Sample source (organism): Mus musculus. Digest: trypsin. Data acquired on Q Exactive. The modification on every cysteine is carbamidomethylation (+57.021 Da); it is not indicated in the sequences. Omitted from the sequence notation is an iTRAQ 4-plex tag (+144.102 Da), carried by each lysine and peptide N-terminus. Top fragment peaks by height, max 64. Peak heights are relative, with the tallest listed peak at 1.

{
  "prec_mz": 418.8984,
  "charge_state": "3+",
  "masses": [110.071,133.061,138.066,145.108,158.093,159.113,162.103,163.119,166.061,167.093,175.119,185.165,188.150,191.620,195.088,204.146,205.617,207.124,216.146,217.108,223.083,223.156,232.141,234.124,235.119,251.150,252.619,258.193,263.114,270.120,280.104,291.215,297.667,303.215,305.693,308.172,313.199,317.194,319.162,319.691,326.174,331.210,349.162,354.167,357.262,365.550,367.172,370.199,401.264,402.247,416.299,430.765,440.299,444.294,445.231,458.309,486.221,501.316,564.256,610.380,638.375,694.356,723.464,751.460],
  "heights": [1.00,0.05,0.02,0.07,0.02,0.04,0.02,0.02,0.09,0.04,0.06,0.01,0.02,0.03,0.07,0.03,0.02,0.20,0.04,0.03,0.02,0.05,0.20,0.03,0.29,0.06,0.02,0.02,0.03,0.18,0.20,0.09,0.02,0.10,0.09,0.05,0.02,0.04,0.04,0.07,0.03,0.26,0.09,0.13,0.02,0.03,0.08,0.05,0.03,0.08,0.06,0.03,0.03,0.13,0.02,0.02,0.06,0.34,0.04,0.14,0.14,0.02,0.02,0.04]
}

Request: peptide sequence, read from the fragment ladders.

The precursor at m/z 418.8984, charge 3+, has a neutral mass of 1253.673 Da.

y-ion series, C-terminus onward, starting at 19.018 (water plus a proton):
y 133.061: +114.043 = tentatively N, or G + G
y 270.120: +137.059 = H
y 367.172: +97.052 = P
Remainder from the last y ion to MH+: 887.51 = an unread stretch

Here is the b series, read from the N-terminus and starting from a proton (1.007):
b1 232.141: +231.134 = S with the terminal +144.10
b2 331.210: +99.069 = V
b3 444.294: +113.084 = L/I
b4 501.316: +57.022 = G
b5 638.375: +137.059 = H
b6 751.460: +113.085 = L/I

b 751.460 plus y 367.172 differs from the neutral mass plus two protons by 137.06 = H

Combined: SVLGHLHPH<gap 114.043>. These steps give only the mass of each gap. Read L as L or I.

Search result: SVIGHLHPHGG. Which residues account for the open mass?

GG weighs 114.043, for the gap of 114.043.
The peptide's calculated mass is 1253.675 Da.

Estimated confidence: near certain, 99%
Ion assignments:
- 110.071: imm(H)
- 133.061: y2
- 145.108: cleaved tag
- 167.093: int GH-CO
- 195.088: int GH
- 204.146: a1
- 207.124: int HP-CO
- 223.156: int HL-CO
- 232.141: b1
- 235.119: int HP
- 251.150: int HL
- 252.619: y5 2+
- 270.120: y3
- 303.215: a2
- 308.172: int IGH
- 313.199: b2-H2O
- 319.691: b5 2+
- 331.210: b2
- 349.162: y4-H2O
- 367.172: y4
- 416.299: a3
- 444.294: b3
- 445.231: int GHLH
- 501.316: b4
- 610.380: a5
- 638.375: b5
- 723.464: a6
- 751.460: b6